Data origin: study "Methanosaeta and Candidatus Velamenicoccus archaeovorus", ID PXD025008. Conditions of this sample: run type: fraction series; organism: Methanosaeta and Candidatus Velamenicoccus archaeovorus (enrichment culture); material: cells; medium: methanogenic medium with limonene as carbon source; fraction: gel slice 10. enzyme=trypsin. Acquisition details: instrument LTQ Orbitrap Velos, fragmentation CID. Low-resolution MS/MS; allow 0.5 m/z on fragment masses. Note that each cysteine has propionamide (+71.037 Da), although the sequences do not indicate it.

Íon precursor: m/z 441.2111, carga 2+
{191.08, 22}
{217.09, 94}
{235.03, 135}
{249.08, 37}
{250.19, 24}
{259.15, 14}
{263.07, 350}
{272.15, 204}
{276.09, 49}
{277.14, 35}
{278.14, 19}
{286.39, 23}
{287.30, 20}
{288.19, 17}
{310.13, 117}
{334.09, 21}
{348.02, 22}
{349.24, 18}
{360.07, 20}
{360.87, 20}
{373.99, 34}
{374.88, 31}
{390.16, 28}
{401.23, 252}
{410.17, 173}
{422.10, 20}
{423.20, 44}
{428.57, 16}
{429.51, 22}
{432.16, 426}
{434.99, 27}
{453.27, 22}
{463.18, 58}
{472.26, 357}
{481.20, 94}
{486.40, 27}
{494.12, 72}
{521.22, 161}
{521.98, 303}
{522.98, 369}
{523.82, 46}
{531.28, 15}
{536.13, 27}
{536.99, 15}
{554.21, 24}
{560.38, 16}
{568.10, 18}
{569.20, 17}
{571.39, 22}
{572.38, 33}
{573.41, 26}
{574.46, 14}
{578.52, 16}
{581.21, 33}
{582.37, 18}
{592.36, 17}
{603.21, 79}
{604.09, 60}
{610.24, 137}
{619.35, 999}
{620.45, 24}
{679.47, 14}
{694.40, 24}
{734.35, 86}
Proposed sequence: FDFAEPR
How sure: very strong, 99%
Could also be: nothing close
Molecular formula: C41H56N10O12
Calculated mass: 880.4079 Da
Error: -0.3 ppm
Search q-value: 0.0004
Measured neutral mass: 880.408 Da
Order not shown by the fragments: P6-R7
Annotated peaks:
a2: 235.03
b2: 263.07
y2: 272.15
y5++: 310.13
y3: 401.23
b3: 410.17
precursor-H2O++: 432.16
b4-H2O: 463.18
y4: 472.26
b4: 481.20
b5: 610.24
y5: 619.35
y5 iso1: 620.45
y6: 734.35